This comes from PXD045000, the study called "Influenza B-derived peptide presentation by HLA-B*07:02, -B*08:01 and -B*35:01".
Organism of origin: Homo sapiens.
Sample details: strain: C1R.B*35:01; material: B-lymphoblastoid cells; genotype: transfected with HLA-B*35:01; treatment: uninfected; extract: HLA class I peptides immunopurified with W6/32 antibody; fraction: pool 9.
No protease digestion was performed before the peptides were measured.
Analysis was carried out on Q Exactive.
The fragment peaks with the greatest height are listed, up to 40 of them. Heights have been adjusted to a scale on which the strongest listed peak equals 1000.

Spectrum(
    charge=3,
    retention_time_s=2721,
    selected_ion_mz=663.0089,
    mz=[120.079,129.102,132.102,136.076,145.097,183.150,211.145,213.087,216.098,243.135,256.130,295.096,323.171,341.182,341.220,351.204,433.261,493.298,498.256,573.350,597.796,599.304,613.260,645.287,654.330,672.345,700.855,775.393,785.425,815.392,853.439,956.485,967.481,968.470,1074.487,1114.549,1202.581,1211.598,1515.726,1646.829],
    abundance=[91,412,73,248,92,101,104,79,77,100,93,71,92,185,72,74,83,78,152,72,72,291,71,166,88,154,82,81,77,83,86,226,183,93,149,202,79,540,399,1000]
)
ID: KPDPPHIKNLSFHNDDL
Confidence: 90%
PTMs: none; Chemical formula: C89H135N25O27; Error: +4.5 ppm; Intensity explained: 34%; Protein match: Interleukin-13 receptor subunit alpha-1 (IL13RA1, P78552); Location: 227-243; Stretches of unproven order: K1-D3, P5-H6, N9-F12, H13-D16
Fragment ions: y(14) = 1646.829; b(3) = 341.182; b(6) = 672.345; y(9) = 1074.487; b(3)-H2O = 323.171; imm F = 120.079; b(6)-H2O = 654.330; y(13)²⁺ = 775.393; y(10) = 1202.581; b(7) = 785.425; y(1) = 132.102; internal-PPHIK = 573.350; y(5) = 613.260